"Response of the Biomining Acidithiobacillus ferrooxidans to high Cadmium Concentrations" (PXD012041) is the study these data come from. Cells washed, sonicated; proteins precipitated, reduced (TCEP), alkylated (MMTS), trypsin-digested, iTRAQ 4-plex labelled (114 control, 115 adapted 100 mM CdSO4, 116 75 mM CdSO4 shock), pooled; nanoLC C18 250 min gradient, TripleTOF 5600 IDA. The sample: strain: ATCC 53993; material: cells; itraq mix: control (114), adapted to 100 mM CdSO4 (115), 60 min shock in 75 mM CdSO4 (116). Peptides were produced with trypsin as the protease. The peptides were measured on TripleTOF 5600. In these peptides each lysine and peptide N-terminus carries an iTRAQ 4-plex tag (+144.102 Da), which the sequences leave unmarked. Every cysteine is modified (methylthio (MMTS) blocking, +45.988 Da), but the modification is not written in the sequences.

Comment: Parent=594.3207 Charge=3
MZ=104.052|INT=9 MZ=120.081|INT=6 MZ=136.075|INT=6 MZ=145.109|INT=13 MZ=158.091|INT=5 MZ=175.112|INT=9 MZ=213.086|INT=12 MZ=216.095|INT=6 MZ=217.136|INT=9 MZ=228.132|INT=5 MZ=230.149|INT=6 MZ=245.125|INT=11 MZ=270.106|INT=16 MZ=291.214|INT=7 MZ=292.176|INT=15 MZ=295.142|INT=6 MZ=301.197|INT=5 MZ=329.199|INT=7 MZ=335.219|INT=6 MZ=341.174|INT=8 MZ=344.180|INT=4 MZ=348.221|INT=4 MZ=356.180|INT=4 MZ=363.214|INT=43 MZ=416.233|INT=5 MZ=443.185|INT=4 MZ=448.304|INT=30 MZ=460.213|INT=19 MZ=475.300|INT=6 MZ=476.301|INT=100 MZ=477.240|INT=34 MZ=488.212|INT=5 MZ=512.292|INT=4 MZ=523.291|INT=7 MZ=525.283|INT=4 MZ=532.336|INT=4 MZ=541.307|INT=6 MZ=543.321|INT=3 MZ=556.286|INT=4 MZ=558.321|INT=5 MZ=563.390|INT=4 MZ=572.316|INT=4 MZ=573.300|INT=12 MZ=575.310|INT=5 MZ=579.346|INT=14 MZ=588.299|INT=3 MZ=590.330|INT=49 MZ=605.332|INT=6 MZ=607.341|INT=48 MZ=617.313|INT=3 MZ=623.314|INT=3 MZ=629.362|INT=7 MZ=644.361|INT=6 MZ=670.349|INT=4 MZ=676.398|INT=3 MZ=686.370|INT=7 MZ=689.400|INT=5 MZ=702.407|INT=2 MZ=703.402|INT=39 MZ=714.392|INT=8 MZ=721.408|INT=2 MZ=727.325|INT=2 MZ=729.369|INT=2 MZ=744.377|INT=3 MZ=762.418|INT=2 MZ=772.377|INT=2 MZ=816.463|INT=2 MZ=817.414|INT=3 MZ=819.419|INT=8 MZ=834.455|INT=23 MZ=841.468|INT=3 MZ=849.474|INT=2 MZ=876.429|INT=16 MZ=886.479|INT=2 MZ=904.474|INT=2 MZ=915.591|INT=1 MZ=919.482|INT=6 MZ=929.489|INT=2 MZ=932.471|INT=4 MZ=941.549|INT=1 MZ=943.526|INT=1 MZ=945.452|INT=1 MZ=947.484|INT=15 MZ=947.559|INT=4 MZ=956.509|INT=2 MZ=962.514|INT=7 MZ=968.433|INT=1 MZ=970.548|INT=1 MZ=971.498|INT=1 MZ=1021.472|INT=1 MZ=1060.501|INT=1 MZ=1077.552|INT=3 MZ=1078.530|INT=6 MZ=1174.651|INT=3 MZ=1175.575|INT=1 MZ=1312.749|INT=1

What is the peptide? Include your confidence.
1. FALMPDGAMLINTSR [99%]

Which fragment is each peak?
104.05	Imm-M
120.08	Imm-F
145.11	whole tag
158.09	y1-NH3
213.09	internal PD
245.13	y2-NH3
292.18	b1
335.22	a2
363.21	b2
448.30	a3
460.21	y4-NH3
476.30	b3
477.24	y4
572.32	y5-H2O
573.30	y5-NH3
579.35	a4
588.30	parent-H2O+++
590.33	y5
607.34	b4
686.37	b5-H2O
703.40	y6
817.41	y7-NH3
819.42	b6
834.46	y7
876.43	b7
919.48	a8
947.48	b8
962.51	y9
1060.50	b9-H2O
1077.55	y10
1078.53	b9

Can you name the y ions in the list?
y4, y5, y6, y7, y9 and y10.

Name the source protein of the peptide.
2-hydroxyacid dehydrogenase (DN052_12005, A0A2W1K2T7), residues 219 to 233.

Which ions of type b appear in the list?
b1, b2, b3, b4, b6, b7, b8 and b9.